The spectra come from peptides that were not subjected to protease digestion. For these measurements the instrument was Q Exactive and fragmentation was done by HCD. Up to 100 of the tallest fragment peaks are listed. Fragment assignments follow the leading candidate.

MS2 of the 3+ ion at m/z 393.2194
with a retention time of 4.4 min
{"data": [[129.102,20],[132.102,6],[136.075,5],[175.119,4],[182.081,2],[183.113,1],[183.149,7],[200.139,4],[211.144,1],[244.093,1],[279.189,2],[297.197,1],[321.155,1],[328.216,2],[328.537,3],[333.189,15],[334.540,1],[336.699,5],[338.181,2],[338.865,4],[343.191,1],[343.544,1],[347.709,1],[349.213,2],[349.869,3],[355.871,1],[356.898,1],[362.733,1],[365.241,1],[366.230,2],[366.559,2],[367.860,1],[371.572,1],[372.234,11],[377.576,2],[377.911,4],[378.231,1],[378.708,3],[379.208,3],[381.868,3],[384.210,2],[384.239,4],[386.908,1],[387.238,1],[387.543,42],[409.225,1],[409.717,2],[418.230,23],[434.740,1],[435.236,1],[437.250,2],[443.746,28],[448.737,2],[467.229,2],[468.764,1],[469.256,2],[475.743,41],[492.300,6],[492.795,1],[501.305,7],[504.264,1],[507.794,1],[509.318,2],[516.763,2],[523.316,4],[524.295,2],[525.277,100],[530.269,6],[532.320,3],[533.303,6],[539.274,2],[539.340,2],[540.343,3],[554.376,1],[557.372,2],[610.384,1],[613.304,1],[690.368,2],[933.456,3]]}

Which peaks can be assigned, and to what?
imm(Y) 136.075
y1 182.081
b2-NH3 211.144
internal DQ 244.093
y2-NH3 321.155
y2 338.181
parent-NH3+++ 387.543
y6-NH3++ 409.717
y6++ 418.230
y3 437.250
y7-NH3++ 467.229
y7++ 475.743
y8-NH3++ 516.763
y8++ 525.277
y5-NH3 690.368
y7-NH3 933.456

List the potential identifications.
KVDQNRVRY - firm

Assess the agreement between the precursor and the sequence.
Since the calculated m/z is 393.2194, the error works out to 0.0 ppm.

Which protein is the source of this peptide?
Nuclear pore complex protein Nup155 (NUP155, O75694), residues 1069 to 1077.